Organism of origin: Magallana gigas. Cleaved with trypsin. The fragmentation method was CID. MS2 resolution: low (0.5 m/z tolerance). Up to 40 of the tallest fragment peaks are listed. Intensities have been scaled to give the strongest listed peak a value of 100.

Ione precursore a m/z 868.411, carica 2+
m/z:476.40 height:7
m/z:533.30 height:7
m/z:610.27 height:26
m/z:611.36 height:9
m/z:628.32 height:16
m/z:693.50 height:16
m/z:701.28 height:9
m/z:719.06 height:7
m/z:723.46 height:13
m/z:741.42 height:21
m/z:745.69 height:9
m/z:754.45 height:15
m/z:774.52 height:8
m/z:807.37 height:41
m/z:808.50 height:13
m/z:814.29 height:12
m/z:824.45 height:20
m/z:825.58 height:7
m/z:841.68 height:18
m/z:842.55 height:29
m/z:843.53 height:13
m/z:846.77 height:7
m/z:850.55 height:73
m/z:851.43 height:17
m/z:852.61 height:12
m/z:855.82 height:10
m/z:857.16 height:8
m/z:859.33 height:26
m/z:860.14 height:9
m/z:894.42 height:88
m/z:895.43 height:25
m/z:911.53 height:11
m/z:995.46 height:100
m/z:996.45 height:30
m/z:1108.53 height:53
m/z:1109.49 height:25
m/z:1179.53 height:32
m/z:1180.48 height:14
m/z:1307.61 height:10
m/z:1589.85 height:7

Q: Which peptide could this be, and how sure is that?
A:
- EVAEQALTSNC(cam)GTDLK: secure, 99%

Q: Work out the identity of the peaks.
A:
476.40	y4
533.30	y5
610.27	b6-H2O
628.32	b6
693.50	y6
719.06	y13++
723.46	b7-H2O
741.42	b7
754.45	y14++
807.37	y7
808.50	y7 isotope
824.45	b8-H2O
825.58	b8-H2O isotope
842.55	b8
843.53	b8 isotope
859.33	prec-H2O++
894.42	y8
895.43	y8 isotope
911.53	b9-H2O
995.46	y9
996.45	y9 isotope
1108.53	y10
1109.49	y10 isotope
1179.53	y11
1180.48	y11 isotope
1307.61	y12

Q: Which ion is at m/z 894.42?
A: m/z 894.42 is identified as y8, representing the last 8 residues (SNCGTDLK), charge 1+.

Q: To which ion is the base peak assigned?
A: The signal at m/z 995.46 corresponds to y9, namely the last 9 residues (TSNCGTDLK), charge 1+.

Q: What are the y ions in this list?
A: y4, y5, y6, y7, y8, y9, y10, y11, y12, y13 and y14.

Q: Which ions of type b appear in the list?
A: b6, b7 and b8.